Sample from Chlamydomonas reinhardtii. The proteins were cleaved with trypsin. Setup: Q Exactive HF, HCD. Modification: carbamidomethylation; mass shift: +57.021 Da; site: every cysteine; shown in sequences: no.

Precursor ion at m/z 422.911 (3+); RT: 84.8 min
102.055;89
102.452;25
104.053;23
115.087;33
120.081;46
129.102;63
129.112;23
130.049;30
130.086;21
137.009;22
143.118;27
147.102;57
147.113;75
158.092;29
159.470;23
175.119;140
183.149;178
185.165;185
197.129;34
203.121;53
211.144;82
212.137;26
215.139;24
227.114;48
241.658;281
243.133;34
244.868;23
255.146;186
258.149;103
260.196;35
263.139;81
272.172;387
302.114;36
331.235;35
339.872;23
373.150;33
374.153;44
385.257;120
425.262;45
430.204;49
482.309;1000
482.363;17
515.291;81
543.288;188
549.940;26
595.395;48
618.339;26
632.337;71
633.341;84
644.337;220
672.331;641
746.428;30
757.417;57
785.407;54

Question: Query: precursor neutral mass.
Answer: The value is 1265.711 Da, the product of (m/z − 1.00728) and 3.

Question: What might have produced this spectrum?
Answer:
1) SREGLELPLPR (99%)

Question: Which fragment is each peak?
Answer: y1 = 175.119 | y2 = 272.172 | y3 = 385.257 | y4 = 482.309 | y4(2+) = 241.658 | y5 = 595.395 | b4 = 430.204 | b5 = 543.288 | b6 = 672.331 | y1-NH3 = 158.092 | y2-NH3 = 255.146 | b2-NH3 = 227.114 | a5 = 515.291 | a6 = 644.337 | LP-CO internal = 183.149 | LP internal = 211.144 | LE-CO internal = 215.139 | LE internal = 243.133 | Imm-E = 102.055 | Imm-R = 129.112

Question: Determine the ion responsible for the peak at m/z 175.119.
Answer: m/z 175.119, ion y1, the last residue (R), charge 1+.

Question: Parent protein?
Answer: Uncharacterized protein (CHLRE_12g545850v5, A8IY81), residues 263 to 273.

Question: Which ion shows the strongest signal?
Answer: The peak at m/z 482.309 is y4: the last 4 residues (PLPR), charge 1+.